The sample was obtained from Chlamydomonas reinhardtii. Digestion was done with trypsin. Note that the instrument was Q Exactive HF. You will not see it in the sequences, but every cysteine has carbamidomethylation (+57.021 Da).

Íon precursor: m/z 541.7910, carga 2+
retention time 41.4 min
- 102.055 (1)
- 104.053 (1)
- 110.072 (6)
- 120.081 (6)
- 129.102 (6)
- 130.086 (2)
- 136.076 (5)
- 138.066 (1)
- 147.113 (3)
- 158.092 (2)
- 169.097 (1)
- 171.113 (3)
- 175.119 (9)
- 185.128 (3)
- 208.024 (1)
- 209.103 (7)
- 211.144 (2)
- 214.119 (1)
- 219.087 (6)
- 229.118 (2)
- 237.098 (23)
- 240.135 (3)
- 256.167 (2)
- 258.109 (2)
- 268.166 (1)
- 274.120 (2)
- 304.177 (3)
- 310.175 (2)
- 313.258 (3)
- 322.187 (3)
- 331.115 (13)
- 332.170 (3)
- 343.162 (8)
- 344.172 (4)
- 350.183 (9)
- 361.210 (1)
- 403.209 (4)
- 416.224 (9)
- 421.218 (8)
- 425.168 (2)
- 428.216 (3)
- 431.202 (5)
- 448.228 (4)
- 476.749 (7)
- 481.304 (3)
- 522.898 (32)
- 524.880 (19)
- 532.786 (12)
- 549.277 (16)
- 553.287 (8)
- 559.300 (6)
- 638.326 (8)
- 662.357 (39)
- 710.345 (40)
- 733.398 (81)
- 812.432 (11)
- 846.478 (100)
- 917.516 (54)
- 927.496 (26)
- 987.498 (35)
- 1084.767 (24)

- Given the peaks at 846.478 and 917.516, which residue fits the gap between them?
  The gap comes to 71.038. The residue that fits is alanine (A), residue mass 71.037.

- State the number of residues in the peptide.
  Its length is 9 residues.

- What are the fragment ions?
  imm. H (110.072), a1+ (138.066), y1-NH3+ (158.092), y1+ (175.119), int. AL (185.128), a2+ (209.103), b2-H2O+ (219.087), b2+ (237.098), int. ALA (256.167), int. SW (274.120), a3+ (322.187), b3-H2O+ (332.170), y2-NH3+ (344.172), b3+ (350.183), b4-H2O+ (403.209), b4+ (421.218), y3-NH3+ (431.202), y3+ (448.228), precursor-H2O++ (532.786), y4+ (549.277), y5+ (662.357), y6+ (733.398), y7+ (846.478), y8+ (917.516)

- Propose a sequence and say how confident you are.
  [Formyl]-HALAITSWR
ID confidence: 0.90